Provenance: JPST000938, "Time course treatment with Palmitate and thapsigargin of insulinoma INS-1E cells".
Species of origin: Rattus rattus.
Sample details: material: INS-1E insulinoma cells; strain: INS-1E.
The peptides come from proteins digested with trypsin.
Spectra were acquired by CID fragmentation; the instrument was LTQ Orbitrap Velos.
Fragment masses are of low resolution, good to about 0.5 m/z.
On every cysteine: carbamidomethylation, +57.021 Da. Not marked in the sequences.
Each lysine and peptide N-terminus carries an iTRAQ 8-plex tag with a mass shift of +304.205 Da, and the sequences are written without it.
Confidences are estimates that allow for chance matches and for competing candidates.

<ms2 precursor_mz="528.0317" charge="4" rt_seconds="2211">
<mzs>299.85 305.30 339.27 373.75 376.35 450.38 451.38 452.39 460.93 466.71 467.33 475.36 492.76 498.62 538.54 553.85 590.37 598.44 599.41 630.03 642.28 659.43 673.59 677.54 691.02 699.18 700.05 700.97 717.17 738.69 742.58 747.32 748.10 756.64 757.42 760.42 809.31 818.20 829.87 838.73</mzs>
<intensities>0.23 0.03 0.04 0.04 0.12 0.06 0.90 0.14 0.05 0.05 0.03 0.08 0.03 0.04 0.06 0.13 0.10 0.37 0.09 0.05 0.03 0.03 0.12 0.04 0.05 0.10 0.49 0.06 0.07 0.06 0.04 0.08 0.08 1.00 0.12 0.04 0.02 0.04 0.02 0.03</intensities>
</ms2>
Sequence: AVDSSSM[Oxidation]REDLFK
Posterior probability: 99%
Molecular formula: C76[13C]14H149N23[15N]2O30S; Theoretical neutral mass: 2108.1033 Da; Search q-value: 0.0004; Precursor neutral mass: 2108.098 Da
Fragment ions: [(299.85, "y2^2+"), (376.35, "b1"), (451.38, "y1"), (452.39, "y1 isotope"), (475.36, "b2"), (590.37, "b3"), (598.44, "y2"), (599.41, "y2 isotope"), (630.03, "y7^2+"), (659.43, "b4-H2O"), (673.59, "y8^2+"), (677.54, "b4"), (700.05, "b10^2+"), (756.64, "b11^2+"), (760.42, "y10^2+")]